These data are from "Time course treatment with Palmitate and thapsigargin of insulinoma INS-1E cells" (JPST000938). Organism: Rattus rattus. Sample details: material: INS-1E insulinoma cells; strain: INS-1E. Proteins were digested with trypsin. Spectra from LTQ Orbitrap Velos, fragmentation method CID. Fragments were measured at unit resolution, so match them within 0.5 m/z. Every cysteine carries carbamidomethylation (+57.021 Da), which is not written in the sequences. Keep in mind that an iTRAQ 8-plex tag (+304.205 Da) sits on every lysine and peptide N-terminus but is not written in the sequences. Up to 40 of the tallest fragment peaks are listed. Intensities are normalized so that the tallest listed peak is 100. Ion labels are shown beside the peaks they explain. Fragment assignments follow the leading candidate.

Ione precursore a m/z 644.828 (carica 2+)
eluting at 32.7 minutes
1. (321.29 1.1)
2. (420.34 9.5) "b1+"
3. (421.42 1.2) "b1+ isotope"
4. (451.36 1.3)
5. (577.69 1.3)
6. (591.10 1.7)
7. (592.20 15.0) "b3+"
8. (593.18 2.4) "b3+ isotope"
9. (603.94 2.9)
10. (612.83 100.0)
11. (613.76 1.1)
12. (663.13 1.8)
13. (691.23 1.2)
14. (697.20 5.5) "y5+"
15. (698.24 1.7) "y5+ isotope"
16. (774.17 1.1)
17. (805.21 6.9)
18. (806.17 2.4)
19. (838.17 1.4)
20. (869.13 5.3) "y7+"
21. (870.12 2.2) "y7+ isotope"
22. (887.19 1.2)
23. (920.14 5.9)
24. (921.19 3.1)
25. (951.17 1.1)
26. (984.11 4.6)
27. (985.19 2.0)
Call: DGDVM(+15.99)LYR
P(correct): 0.99
PTMs: oxidation on M5
Formula: C48[13C]7H89N14[15N]O18S
Monoisotopic mass: 1287.6436 Da
Intensity explained: 23%
Cleavages seen: 2 of 7
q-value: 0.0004
Protein match: tRNA (34-2'-O)-methyltransferase regulator WDR6 (Wdr6, Q5XFW6)
Protein positions: 676-683
Order not fixed by the main ion series: G2-D3, V4-R8